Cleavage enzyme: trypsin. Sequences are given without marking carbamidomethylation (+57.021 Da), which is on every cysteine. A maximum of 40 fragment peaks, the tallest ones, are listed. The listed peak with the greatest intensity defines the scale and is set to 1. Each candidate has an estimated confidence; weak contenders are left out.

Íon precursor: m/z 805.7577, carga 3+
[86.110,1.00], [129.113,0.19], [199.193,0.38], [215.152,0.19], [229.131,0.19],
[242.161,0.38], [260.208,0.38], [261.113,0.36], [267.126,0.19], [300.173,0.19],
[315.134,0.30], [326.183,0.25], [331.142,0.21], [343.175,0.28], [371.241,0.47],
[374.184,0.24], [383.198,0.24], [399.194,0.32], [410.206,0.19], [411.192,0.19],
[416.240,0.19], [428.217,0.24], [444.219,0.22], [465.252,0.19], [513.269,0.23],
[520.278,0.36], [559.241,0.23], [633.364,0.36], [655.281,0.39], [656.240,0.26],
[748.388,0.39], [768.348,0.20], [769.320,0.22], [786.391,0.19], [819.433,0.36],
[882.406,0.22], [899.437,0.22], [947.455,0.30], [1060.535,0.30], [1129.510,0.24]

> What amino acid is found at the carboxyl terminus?
K (lysine).

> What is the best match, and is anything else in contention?
TGDGIDNLLETILIQADIMELK 99%

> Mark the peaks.
520.278 y4, 633.364 y5, 748.388 y6, 819.433 y7, 410.206 y7^2, 947.455 y8, 1060.535 y9, 444.219 b5, 559.241 b6, 786.391 b8, 899.437 b9, 1129.510 b11, 371.241 y3-18, 465.252 y8-18^2, 655.281 b7-18, 656.240 b7-17, 768.348 b8-18, 769.320 b8-17, 882.406 b9-17, 315.134 int(QAD), 428.217 int(IQAD)

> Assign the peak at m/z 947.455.
The ion observed at m/z 947.455 is y8. It represents the last 8 residues (QADIMELK), charge 1+.

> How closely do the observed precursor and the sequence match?
Taking 805.7611 as the calculated m/z, the error equals -4.2 ppm.

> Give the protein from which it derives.
Translation initiation factor IF-2 (infB, Q9ZM46, Helicobacter pylori), residues 596 to 617.

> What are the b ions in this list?
b5, b6, b8, b9 and b11.